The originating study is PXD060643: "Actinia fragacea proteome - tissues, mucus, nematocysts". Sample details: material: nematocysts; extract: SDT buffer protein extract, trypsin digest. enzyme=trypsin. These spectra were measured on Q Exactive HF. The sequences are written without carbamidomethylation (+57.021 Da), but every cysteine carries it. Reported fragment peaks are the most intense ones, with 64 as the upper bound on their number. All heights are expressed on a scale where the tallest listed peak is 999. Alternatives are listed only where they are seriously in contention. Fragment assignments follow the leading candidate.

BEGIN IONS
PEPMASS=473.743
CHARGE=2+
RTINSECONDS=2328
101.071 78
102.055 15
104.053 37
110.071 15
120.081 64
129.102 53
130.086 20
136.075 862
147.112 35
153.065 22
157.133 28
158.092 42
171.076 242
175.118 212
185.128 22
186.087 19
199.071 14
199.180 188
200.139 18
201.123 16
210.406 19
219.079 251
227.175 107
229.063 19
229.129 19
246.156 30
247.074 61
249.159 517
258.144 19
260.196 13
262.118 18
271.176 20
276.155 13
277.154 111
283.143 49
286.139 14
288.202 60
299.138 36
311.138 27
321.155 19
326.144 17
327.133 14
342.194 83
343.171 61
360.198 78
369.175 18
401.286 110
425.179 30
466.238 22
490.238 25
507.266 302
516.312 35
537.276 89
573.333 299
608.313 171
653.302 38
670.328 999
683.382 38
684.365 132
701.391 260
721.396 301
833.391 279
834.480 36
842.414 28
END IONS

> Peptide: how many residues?
A total of 7 residues.

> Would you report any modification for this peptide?
Modifications to report: none.

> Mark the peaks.
y5 = 670.328 | Imm-Y = 136.075 | a2 = 249.159 | y4 = 507.266 | y6 = 833.391 | y1 = 175.118 | b2 = 277.154 | y3 = 360.198 | Imm-F = 120.081 | y3-17 = 343.171 | int. YF-28 = 283.143 | y1-17 = 158.092 | y5-17 = 653.302 | int. YY-28 = 299.138 | y2 = 246.156 | int. YFN = 425.179 | int. YF = 311.138 | y4-17 = 490.238 | y2-17 = 229.129 | int. NA = 186.087 | int. FN = 262.118 | int. YY = 327.133

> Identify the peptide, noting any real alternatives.
LYYFNAR - 99%

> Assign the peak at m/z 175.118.
That's y1 at m/z 175.118, in other words the last residue (R), charge 1+.

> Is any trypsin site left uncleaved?
No missed sites.

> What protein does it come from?
Uncharacterized protein LOC116290139 (LOC116290139, A0A6P8H980, Actinia tenebrosa), residues 232 to 238.

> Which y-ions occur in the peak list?
y1, y2, y3, y4, y5 and y6.